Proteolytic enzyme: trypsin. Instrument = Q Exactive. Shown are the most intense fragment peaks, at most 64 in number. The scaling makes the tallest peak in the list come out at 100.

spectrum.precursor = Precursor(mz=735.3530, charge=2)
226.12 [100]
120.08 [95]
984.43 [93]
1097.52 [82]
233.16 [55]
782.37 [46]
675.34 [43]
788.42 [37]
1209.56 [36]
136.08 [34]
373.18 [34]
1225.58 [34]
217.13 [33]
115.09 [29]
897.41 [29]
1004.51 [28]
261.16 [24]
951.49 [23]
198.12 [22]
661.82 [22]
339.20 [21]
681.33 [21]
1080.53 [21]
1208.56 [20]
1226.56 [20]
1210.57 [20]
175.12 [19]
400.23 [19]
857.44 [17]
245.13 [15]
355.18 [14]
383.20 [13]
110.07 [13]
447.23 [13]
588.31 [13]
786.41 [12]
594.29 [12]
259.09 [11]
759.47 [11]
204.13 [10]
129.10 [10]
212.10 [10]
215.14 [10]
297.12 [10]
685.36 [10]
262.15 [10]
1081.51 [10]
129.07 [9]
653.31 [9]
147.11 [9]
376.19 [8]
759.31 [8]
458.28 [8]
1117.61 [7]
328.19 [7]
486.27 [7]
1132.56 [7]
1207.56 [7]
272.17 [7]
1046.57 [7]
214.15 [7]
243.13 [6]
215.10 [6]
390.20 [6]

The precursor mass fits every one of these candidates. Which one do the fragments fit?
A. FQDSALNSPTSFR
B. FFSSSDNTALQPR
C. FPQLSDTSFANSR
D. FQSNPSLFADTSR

Best fit: C

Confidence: 99%
Annotation:
* 226.12 = int(PQ)
* 120.08 = immonium F
* 984.43 = y9
* 1097.52 = y10
* 782.37 = y7
* 373.18 = b3
* 1225.58 = y11
* 217.13 = a2
* 897.41 = y8
* 198.12 = int(PQ-CO)
* 661.82 = y12++
* 339.20 = int(PQL)
* 681.33 = y6
* 1208.56 = b11
* 175.12 = y1
* 245.13 = b2
* 355.18 = b3-H2O
* 447.23 = y4
* 594.29 = y5
* 262.15 = y2
* 653.31 = y12-NH3++
* 376.19 = y3
* 458.28 = a4
* 486.27 = b4
* 1207.56 = y11-H2O